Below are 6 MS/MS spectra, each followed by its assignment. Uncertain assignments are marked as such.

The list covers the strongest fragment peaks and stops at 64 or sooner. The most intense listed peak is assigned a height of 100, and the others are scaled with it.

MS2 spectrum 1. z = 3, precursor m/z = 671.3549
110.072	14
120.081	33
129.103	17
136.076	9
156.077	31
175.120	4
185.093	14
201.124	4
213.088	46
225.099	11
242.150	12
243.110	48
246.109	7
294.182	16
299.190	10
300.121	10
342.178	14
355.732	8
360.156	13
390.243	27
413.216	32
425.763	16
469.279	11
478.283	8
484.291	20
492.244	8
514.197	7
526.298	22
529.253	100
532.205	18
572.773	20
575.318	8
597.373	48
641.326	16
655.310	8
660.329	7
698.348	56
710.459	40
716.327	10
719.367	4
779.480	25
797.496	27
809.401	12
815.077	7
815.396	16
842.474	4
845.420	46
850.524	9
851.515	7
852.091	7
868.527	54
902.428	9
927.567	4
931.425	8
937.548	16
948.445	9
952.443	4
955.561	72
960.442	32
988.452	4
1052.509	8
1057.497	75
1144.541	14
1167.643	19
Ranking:
1. KGANLLLSASPDFGDIAVSH | high
Peak identities: {"110.072": "immonium H", "120.081": "immonium F", "156.077": "y1", "185.093": "internal SP", "201.124": "internal LS", "213.088": "internal PD", "225.099": "y2-H2O", "243.110": "y2", "246.109": "internal SAS", "299.190": "b6 2+", "300.121": "internal SPD", "342.178": "y3", "355.732": "b7 2+", "360.156": "internal PDF", "390.243": "b8-H2O 2+", "413.216": "y4", "425.763": "b9-H2O 2+", "469.279": "b10-H2O 2+", "478.283": "b10 2+", "484.291": "b5", "526.298": "y5", "529.253": "y10 2+", "532.205": "internal PDFGD", "572.773": "y11 2+", "575.318": "b12-H2O 2+", "597.373": "b6", "641.326": "y6", "698.348": "y7", "710.459": "b7", "779.480": "b8-H2O", "797.496": "b8", "845.420": "y8", "850.524": "b9-H2O", "868.527": "b9", "927.567": "a10", "937.548": "b10-H2O", "955.561": "b10", "960.442": "y9", "1057.497": "y10", "1144.541": "y11", "1167.643": "b12"}

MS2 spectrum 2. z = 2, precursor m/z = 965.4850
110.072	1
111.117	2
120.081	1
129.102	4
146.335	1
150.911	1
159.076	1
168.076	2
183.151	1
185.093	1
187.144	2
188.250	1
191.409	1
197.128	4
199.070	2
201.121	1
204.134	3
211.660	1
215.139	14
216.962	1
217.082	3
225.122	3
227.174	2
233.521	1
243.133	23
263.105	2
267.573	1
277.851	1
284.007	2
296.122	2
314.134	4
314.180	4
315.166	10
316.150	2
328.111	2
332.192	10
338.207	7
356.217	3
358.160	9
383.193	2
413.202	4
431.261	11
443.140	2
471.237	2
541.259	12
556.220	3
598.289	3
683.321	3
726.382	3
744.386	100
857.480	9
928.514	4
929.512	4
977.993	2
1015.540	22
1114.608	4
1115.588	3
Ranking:
1. ELLEDTDVSAIPSEVQGK | high
Peak identities: {"129.102": "y1-H2O", "159.076": "internal SA", "185.093": "internal PS", "199.070": "internal DT-H2O", "204.134": "y2", "215.139": "a2", "217.082": "internal DT", "225.122": "b2-H2O", "227.174": "internal LL", "243.133": "b2", "296.122": "internal PSE-H2O", "314.134": "internal PSE", "314.180": "y3-H2O", "315.166": "y3-NH3", "316.150": "internal TDV", "332.192": "y3", "338.207": "b3-H2O", "356.217": "b3", "358.160": "internal LED", "413.202": "internal PSEV", "431.261": "y4", "541.259": "internal PSEVQ", "683.321": "b6-H2O", "726.382": "y7-H2O", "744.386": "y7", "928.514": "y9", "929.512": "y9 13C", "1015.540": "y10", "1114.608": "y11"}

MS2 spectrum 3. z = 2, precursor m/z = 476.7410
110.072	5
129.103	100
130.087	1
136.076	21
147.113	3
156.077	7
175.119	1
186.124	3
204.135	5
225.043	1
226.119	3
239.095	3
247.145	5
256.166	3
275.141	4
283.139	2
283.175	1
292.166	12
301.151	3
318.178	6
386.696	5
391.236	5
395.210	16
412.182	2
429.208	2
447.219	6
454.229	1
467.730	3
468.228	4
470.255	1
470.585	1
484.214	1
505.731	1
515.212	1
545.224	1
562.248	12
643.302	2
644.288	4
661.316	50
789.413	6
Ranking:
1. YKVDENGK | high
Peak identities: {"129.103": "y1-H2O", "130.087": "y1-NH3", "136.076": "immonium Y", "147.113": "y1", "186.124": "y2-H2O", "204.135": "y2", "275.141": "b2-NH3", "292.166": "b2", "301.151": "y3-NH3", "318.178": "y3", "386.696": "y7-NH3 2+", "391.236": "b3", "395.210": "y7 2+", "429.208": "y4-H2O", "447.219": "y4", "468.228": "parent-NH3 2+", "545.224": "y5-NH3", "562.248": "y5", "643.302": "y6-H2O", "644.288": "y6-NH3", "661.316": "y6", "789.413": "y7"}

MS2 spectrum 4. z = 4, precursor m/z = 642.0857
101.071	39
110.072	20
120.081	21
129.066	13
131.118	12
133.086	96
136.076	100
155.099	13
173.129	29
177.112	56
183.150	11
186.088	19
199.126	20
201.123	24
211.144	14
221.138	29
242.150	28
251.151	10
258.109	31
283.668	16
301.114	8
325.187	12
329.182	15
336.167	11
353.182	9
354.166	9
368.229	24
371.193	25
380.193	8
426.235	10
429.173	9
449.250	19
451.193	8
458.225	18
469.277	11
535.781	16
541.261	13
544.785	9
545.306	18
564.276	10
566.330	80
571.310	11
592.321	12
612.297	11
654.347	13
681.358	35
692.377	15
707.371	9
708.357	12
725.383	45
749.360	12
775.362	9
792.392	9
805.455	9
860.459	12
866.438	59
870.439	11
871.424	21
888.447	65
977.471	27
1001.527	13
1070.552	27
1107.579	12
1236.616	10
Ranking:
1. LPLNTDAYLSLQELQGQDPTHLV | high
Peak identities: {"101.071": "immonium Q", "110.072": "immonium H", "136.076": "immonium Y", "173.129": "internal LS-CO", "183.150": "a2", "186.088": "internal QG", "201.123": "internal LS", "211.144": "b2", "242.150": "internal LQ", "251.151": "internal HL", "258.109": "internal QE", "283.668": "y5 2+", "301.114": "internal GQD", "325.187": "internal PLN", "329.182": "internal LNT", "336.167": "internal PTH", "353.182": "internal LQE-H2O", "368.229": "y3", "371.193": "internal LQE", "426.235": "internal PLNT", "429.173": "internal QGQD", "449.250": "internal PTHL", "451.193": "internal DPTH", "458.225": "internal SLQE", "469.277": "y4", "541.261": "internal PLNTD", "566.330": "y5", "612.297": "internal PLNTDA", "654.347": "b6", "681.358": "y6", "707.371": "b7-H2O", "708.357": "b7-NH3", "725.383": "b7", "792.392": "y7-NH3", "866.438": "y8", "870.439": "b8-H2O", "871.424": "b8-NH3", "888.447": "b8", "977.471": "y9-NH3", "1001.527": "b9", "1070.552": "b10-H2O", "1107.579": "y10", "1236.616": "y11"}

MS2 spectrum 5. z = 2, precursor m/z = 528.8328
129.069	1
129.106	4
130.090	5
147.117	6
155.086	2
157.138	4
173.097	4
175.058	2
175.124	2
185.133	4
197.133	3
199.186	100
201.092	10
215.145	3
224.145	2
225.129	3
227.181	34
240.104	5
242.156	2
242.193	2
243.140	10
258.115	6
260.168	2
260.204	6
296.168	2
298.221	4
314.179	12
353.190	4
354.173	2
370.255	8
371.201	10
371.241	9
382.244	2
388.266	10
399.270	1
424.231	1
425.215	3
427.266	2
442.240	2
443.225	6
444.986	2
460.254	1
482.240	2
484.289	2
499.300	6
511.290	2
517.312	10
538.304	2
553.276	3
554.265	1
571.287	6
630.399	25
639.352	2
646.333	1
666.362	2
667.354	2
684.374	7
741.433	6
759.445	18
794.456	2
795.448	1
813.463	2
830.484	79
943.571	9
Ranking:
1. LLAELEKIK | low
Peak identities: {"813.463": "y7-NH3", "830.484": "y7", "943.571": "y8"}

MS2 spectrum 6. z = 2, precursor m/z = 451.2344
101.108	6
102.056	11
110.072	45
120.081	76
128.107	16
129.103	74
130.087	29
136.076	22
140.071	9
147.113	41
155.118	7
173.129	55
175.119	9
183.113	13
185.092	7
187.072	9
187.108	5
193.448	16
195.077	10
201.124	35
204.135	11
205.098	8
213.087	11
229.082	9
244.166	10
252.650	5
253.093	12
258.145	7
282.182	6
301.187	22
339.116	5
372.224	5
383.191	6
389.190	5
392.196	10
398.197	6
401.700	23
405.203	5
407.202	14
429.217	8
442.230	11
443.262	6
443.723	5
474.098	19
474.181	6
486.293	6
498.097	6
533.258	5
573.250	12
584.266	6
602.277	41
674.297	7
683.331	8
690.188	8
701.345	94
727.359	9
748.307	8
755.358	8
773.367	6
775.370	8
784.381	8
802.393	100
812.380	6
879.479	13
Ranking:
1. VSLSHAC(+57.02)K | low
Peak identities: {"101.108": "immonium K", "110.072": "immonium H", "129.103": "y1-H2O", "130.087": "y1-NH3", "147.113": "y1", "187.108": "b2", "282.182": "b3-H2O", "401.700": "y7 2+", "442.230": "parent-H2O 2+", "584.266": "y5-H2O", "602.277": "y5", "727.359": "a7", "755.358": "b7", "784.381": "y7-H2O", "802.393": "y7"}

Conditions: The sample was prepared from Homo sapiens. Peptides were fragmented with HCD.